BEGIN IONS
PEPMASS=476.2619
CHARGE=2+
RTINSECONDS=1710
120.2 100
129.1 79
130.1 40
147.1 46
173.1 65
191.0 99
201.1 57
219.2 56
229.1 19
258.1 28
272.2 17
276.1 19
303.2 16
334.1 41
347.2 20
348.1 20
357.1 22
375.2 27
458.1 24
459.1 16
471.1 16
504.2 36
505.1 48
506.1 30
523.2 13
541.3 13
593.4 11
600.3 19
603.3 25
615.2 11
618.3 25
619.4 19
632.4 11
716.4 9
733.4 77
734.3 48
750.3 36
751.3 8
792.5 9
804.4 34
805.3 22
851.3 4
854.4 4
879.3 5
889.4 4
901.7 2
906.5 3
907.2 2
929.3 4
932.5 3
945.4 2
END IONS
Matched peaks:
y1	147.1
y3	347.2
y5	505.1
y6	618.3
y7	733.4
y8	804.4
b2	219.2
b3	334.1
b5	504.2
y1-18	129.1
y2-17	229.1
y6-18	600.3
y7-17	716.4
b2-18	201.1
a2	191.0
Candidate: FADIGTTVK [very high]
Mods: none
Mass error: +2.0 ppm
Explained intensity: 49%
Cleavages seen: 7 of 8
Neutral mass: 950.509 Da
Order taken from the database: T7-V8

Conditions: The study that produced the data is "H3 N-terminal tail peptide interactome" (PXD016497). Organism: Xenopus laevis. The sample: material: egg extract; extract: biotinylated H3.3 N-terminal tail peptide pull-down, streptavidin beads. For digestion, trypsin was used. The spectra come from Orbitrap Fusion, and fragmentation was by HCD. Expect fragment mass errors of up to 0.5 m/z.